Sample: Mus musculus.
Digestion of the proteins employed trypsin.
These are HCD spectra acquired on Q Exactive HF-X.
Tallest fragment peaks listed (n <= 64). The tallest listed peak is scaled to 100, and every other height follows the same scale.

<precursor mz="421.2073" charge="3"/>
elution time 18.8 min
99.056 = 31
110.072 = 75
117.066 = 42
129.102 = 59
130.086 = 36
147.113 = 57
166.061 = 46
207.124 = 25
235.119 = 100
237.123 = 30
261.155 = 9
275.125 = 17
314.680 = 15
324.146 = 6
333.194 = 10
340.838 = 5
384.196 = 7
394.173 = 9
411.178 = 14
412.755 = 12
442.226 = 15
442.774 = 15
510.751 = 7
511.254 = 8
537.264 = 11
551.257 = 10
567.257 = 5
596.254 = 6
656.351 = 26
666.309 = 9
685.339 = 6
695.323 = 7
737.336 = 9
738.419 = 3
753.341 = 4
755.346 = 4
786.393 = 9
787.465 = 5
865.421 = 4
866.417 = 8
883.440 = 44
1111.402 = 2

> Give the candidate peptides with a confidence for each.
GSPHPTTNHWK - very strong

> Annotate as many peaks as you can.
H immonium: 110.072
y1-H2O: 129.102
y1: 147.113
y7: 883.440
a2: 117.066
y1-NH3: 130.086
y7 2+: 442.226
y2: 333.194
internal PTTNH: 551.257
internal PTTNHW: 737.336
y6: 786.393
y8 2+ isotope: 511.254
y7-NH3: 866.417
y8 2+: 510.751
y5: 685.339
y8 3+: 340.838
y4-NH3: 567.257
y7-H2O: 865.421